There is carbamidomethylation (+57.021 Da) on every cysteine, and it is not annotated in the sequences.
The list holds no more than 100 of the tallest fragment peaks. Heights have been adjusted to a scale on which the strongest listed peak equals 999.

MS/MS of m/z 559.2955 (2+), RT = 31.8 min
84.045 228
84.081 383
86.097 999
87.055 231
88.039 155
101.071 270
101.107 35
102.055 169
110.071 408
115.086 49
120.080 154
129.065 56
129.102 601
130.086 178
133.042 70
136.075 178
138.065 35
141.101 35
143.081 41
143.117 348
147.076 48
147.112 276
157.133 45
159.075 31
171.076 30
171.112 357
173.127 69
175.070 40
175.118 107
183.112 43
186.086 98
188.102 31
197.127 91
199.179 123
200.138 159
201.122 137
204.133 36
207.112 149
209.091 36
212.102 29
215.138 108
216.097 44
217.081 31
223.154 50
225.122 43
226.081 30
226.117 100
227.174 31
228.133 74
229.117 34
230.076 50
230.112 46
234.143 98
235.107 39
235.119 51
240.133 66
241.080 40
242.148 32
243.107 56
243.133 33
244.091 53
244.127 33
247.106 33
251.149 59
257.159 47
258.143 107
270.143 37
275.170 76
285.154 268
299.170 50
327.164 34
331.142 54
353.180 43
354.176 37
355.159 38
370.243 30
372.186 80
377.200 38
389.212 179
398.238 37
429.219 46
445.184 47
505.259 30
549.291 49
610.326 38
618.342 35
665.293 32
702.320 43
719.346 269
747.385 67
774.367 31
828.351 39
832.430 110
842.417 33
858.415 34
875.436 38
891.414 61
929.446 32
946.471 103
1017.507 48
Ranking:
* VANLCGINQK at M+1 - probable
Mods: only the fixed ones
Chemical formula: C46H81N15O15S
Calculated monoisotopic mass: 1115.5757 Da
Share of listed intensity explained: 55%
Observed mass: 1116.576 Da (M+1 peak)
Peaks accounted for:
84.05,immonium Q-NH3
84.08,immonium K-NH3
86.10,immonium L/I
87.06,immonium N
101.07,immonium Q
101.11,immonium K
129.10,y1-H2O
130.09,y1-NH3
133.04,immonium C(cam)
143.12,a2
147.11,y1
171.11,b2
257.16,a3
258.14,y2-NH3
275.17,y2
285.15,b3
299.17,internal ANL
331.14,internal LCG
370.24,a4
372.19,y3-NH3
389.21,y3
398.24,b4
445.18,internal NLCG
702.32,y6-NH3
719.35,y6
832.43,y7
842.42,b8
929.45,y8-NH3
946.47,y8
1017.51,y9
Probably mixed in: ELQEQLTEK/2 at m/z 559.29, with b2 243.13, y3 377.20, y5 618.34, y6 747.39, y7 875.44

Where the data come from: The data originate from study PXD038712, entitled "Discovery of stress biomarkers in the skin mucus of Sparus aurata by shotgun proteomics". Sample species: Sparus aurata. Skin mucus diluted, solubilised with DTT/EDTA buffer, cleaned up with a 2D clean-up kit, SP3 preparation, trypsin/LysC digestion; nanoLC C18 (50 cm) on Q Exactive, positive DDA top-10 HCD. Experimental condition: material: skin mucus; treatment: hypoxia. Proteins were digested with trypsin. Acquired on Q Exactive.